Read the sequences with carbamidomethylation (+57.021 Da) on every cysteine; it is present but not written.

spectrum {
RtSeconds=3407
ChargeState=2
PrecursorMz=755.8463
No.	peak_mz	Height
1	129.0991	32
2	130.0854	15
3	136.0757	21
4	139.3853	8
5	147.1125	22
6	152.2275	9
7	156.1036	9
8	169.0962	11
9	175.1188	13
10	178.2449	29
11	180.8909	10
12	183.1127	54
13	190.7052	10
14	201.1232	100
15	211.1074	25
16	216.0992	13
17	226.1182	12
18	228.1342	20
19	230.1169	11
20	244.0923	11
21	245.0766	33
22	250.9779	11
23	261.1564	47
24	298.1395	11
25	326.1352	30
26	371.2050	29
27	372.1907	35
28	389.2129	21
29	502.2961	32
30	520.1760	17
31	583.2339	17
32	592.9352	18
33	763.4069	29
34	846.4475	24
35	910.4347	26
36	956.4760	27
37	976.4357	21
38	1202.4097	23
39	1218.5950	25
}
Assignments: y1 +K = 147.1125 | y2 +N = 261.1564 | y3 +Q = 389.2129 | y4 +I = 502.2961 | y6 +FN = 763.4069 | y7 +M(+15.99) = 910.4347 | y1-NH3 = 130.0854 | y3-H2O = 371.2050 | y3-NH3 = 372.1907 | y7-CH4SO = 846.4475 | b2-H2O = 211.1074 | b3-H2O = 326.1352 | b5-H2O = 583.2339 | a2 = 201.1232 | internal NI = 228.1342 | internal DE = 245.0766
Leading candidate: EVDEQM(+15.99)FNIQNK (99%)
Mods: oxidation on M6 | Monoisotopic mass: 1509.6770 Da | Precursor error: +0.7 ppm | Matched intensity: 56% | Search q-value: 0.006 | Protein: Tubulin beta chain (g.25578, A0A1B6G3H2) | Neutral mass: 1509.678 Da

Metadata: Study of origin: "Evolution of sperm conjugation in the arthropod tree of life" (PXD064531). The sample: organism: Cuerna striata; material: spermatostyles (pooled from several males); extract: SDS-PAGE gel slice, in-gel tryptic digest; fraction: gel slice 3. Proteolysis: trypsin. Instrument for these spectra: Orbitrap Fusion Lumos.